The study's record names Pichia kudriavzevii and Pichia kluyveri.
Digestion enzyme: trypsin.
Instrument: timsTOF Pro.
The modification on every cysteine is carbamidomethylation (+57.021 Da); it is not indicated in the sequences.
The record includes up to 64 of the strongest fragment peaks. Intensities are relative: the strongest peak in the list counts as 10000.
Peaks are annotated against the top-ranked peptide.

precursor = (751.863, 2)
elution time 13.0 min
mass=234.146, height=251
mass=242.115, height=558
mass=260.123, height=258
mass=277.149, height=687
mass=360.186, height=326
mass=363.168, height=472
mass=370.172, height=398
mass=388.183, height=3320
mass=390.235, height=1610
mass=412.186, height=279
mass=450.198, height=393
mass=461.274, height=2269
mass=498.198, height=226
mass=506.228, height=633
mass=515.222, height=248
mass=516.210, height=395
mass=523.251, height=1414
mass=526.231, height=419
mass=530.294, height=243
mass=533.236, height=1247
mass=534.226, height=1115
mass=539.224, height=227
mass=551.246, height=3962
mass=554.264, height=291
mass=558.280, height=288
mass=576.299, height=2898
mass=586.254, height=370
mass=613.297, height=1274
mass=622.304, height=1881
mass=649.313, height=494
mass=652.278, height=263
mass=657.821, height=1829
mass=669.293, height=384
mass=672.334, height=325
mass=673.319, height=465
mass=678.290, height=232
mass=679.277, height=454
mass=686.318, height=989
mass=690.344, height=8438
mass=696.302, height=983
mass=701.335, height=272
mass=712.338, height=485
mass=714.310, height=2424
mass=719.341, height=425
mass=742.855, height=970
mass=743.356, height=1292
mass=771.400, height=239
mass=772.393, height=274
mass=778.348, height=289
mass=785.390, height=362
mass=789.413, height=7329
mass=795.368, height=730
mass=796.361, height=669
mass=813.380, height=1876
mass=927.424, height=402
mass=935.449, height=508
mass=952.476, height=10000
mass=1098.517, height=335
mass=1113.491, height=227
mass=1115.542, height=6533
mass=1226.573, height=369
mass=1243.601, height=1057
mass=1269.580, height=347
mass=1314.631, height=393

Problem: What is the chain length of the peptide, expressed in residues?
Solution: It has 14 residues.

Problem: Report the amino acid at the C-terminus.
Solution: Lysine, written K.

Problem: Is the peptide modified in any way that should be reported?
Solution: Yes, deamidation on N9.

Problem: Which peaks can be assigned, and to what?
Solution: 234.146: y(2) +SK; 390.235: y(4) +GV; 461.274: y(5) +A; 576.299: y(6) +N[Deamidated]; 690.344: y(7) +N; 789.413: y(8) +V; 952.476: y(9) +Y; 1115.542: y(10) +Y; 558.280: y(10)^2; 1243.601: y(11) +Q; 622.304: y(11)^2; 1314.631: y(12) +A; 657.821: y(12)^2; 701.335: y(13)^2 +S; 260.123: b(3) +TSA; 388.183: b(4) +Q; 551.246: b(5) +Y; 714.310: b(6) +Y; 813.380: b(7) +V; 927.424: b(8) +N; 1113.491: b(10) +N[Deamidated]A; 1269.580: b(12) +GV; 672.334: y(7)-18; 673.319: y(7)-17; 771.400: y(8)-18; 772.393: y(8)-17; 935.449: y(9)-17; 1098.517: y(10)-17; 1226.573: y(11)-17; 613.297: y(11)-18^2; 649.313: y(12)-17^2; 242.115: b(3)-18; 370.172: b(4)-18; 533.236: b(5)-18; 534.226: b(5)-17; 696.302: b(6)-18; 795.368: b(7)-18; 796.361: b(7)-17; 360.186: a(4); 523.251: a(5); 686.318: a(6); 785.390: a(7); 742.855: p-18^2; 743.356: p-17^2; 363.168: int. AQY; 450.198: int. SAQY; 526.231: int. AQYY; 554.264: int. QYYV

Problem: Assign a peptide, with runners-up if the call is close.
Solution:
- TSAQYYVNN[Deamidated]AGVSK	secure

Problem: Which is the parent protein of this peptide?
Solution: Beta-glucosidase-like protein NCA3, mitochondrial (BOH78_0700, A0A099NWG8, Pichia kudriavzevii), residues 276 to 289 (shared; other genes: 2).

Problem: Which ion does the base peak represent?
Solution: The peak at m/z 952.476 is the ion y(9), which here means the last 9 residues (YVNNAGVSK), charge 1+.

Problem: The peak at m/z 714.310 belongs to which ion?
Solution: For m/z 714.310, the assignment is b(6): the first 6 residues (TSAQYY), charge 1+.

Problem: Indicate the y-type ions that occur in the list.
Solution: y2, y4, y5, y6, y7, y8, y9, y10, y11, y12 and y13.